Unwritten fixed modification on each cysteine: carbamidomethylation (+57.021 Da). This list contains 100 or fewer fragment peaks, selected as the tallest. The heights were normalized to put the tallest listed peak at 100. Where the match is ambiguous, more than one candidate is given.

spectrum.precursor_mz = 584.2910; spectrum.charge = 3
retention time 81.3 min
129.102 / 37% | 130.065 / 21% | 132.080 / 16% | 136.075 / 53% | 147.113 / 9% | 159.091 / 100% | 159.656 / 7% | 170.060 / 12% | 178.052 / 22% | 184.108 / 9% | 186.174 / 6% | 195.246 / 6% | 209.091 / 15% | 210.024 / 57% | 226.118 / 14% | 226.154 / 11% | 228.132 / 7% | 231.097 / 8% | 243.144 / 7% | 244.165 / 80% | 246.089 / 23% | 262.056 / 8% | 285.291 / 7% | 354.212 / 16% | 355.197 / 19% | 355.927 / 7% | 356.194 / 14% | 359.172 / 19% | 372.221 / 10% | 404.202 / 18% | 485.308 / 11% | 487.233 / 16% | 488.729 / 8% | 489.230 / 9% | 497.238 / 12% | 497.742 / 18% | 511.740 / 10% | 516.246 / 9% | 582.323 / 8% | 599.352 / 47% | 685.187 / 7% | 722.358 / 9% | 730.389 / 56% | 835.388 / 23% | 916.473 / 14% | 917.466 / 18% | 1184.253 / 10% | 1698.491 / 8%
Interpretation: NKKGDEYWMNLQPK
Estimated confidence: 99%
Modified residues: none | Matched intensity: 64% | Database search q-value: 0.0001 | Precursor neutral mass: 1749.851 Da | Order not shown by the fragments: N1-K2, K3-Y7
Annotated peaks: {"y1-H2O": 129.102, "immonium Y": 136.075, "y1": 147.113, "immonium W": 159.091, "b2-NH3": 226.118, "y2-H2O": 226.154, "NL internal": 228.132, "b2": 243.144, "y2": 244.165, "MN internal": 246.089, "b3-NH3": 354.212, "y3-NH3": 355.197, "NLQ internal": 356.194, "MNL internal": 359.172, "y3": 372.221, "y4": 485.308, "MNLQ internal": 487.233, "y5-NH3": 582.323, "y5": 599.352, "y6": 730.389, "b7": 835.388, "y7": 916.473}

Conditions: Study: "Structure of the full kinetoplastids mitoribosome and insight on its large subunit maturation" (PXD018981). Species in the dataset: Leishmania tarentolae and Trypanosoma cruzi cruzi. The protease used was trypsin. The experiment used Q Exactive as its mass spectrometer.